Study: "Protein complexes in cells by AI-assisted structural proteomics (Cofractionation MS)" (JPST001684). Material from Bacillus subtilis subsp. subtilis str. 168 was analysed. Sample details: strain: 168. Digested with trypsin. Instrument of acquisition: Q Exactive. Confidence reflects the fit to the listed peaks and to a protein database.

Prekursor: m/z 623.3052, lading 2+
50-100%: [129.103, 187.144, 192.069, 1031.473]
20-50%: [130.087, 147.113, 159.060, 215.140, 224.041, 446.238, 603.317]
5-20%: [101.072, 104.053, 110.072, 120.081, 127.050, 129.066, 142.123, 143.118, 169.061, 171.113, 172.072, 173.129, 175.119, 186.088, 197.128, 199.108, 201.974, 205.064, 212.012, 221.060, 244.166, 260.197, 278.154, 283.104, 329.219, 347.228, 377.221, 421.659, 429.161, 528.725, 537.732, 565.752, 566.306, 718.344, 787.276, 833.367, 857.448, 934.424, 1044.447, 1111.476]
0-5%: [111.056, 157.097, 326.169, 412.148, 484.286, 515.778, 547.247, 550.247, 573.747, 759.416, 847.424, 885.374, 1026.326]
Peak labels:
104.053,imm M
129.103,y1-H2O
130.087,y1-NH3
147.113,y1
187.144,a2
197.128,b2-H2O
215.140,b2
278.154,y2
326.169,internal PEV
377.221,y3
429.161,internal PTDD
603.317,y5
718.344,y6
833.367,y7
934.424,y8
1031.473,y9
Sequences that fit: {"TIPTDDPEVMK": 0.99}
Elemental formula: C53H88N12O20S | Calculated monoisotopic mass: 1244.5959 Da | Precursor mass error: -0.0 ppm | Bonds covered: 8 of 10 | Source protein: DNA polymerase III PolC-type (polC, P13267) | Species: Bacillus subtilis | Precursor neutral mass: 1244.596 Da | Order not shown by the fragments: T1-I2, P7-E8